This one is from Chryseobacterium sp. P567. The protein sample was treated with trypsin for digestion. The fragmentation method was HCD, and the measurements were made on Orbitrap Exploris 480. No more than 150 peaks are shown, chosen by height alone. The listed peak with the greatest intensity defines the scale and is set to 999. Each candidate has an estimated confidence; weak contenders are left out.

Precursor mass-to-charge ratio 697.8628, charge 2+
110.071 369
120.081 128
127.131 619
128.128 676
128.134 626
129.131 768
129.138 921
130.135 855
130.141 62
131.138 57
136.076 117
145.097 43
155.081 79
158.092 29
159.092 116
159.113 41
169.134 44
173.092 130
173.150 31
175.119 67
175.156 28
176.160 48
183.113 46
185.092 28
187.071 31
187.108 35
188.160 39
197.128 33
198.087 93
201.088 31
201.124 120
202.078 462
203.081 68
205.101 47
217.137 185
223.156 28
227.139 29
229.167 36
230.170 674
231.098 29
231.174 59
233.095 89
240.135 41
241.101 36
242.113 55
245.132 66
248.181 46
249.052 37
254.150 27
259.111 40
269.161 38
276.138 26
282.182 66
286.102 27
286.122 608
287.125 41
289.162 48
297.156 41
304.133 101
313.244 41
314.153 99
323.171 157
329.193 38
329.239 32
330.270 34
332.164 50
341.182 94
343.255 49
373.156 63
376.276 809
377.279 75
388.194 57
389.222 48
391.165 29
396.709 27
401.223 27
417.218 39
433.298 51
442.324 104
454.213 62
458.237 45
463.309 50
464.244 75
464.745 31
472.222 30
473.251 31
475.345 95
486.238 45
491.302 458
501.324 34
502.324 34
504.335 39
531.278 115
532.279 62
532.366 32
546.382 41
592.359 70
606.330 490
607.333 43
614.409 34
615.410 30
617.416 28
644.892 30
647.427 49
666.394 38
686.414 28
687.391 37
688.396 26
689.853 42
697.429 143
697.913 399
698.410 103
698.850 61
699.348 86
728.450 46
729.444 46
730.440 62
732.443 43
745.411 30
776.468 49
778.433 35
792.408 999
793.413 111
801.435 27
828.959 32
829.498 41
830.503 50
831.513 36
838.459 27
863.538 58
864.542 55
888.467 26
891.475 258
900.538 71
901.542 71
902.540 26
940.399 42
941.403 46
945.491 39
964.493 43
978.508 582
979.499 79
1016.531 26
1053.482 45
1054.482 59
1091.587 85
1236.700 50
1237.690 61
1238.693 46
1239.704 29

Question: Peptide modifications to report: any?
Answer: Yes, list a TMT 6/10/11-plex tag on K10.

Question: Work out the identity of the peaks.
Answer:
mz,ion
376.276,y_1
491.302,y_2
606.330,y_3
792.408,y_4
891.475,y_5
978.508,y_6
1091.587,y_7
173.092,b_2
304.133,b_3
417.218,b_4
155.081,b_2-H2O
286.122,b_3-H2O
486.238,b_5-H2O
145.097,a_2
276.138,a_3
389.222,a_4
159.113,int SV-CO
183.113,int IS-H2O
187.108,int SV
201.124,int IS
205.101,int TM-CO
217.137,int MI-CO
233.095,int TM
245.132,int MI
314.153,int MIS-H2O
332.164,int MIS
159.092,imm(W)
230.170,intact tag
127.131,reporter ion
128.128,reporter ion
128.134,reporter ion
129.131,reporter ion
129.138,reporter ion
130.135,reporter ion
130.141,reporter ion
131.138,reporter ion
231.174,intact tag isotope
287.125,b_3-H2O isotope
377.279,y_1 isotope
607.333,y_3 isotope
793.413,y_4 isotope

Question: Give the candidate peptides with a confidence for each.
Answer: ATMISVWDDK(tmt) (confident, 99%)

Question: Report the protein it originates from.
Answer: Gliding motility protein GldC (AOB46_04035, A0A0N0IYH9, Chryseobacterium indologenes), residues 37 to 46 (shared; other genes: 1).

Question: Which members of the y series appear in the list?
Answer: y1, y2, y3, y4, y5, y6 and y7.

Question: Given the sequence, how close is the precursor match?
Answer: Computed m/z 697.8630, giving -0.3 ppm error.

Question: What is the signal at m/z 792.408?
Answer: m/z 792.408 is assigned as y_4, that is, the last 4 residues (WDDK), charge 1+.